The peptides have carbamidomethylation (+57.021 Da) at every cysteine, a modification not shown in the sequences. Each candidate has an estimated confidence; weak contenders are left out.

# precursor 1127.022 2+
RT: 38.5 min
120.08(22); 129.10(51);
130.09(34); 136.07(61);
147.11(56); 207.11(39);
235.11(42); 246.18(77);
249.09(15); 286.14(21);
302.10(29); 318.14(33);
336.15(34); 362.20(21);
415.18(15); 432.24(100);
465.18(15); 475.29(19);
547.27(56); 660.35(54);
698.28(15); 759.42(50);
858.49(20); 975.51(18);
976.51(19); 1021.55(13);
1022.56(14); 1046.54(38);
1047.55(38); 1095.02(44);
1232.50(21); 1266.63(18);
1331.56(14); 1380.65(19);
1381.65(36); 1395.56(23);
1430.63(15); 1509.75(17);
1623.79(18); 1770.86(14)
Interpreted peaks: y1 +K 147.11, y2 +V 246.18, y4 +GE 432.24, y5 +D 547.27, y6 +L 660.35, y7 +V 759.42, y8 +V 858.49, y9 +Y 1021.55, y12 +DDE 1380.65, b2 +AY 235.11, b3 +T 336.15, y1-18 129.10, y1-17 130.09, b3-18 318.14, b4-18 465.18, a2 207.11, int(TM[Oxidation]) 249.09, int(LDG) 286.14, int(DGE) 302.10, int(LDGE) 415.18, immonium F 120.08, immonium Y 136.07, y9 M+1 1022.56
Proposed sequence: AYTM[Oxidation]FN[Deamidated]KDDEYVVLDGEVK
Estimated confidence: 45%
Precursor neutral mass: 2252.029 Da

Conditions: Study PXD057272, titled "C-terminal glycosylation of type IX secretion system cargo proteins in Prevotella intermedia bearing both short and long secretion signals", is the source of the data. The sample comes from Prevotella intermedia ATCC 25611 = DSM 20706. The sample: strain: ATCC 25611; medium: brain-heart infusion and tryptic soy broth with hemin, vitamin K and cysteine; time: 24 h growth. The enzyme used for digestion was trypsin. The instrument in this experiment was Orbitrap Fusion Lumos.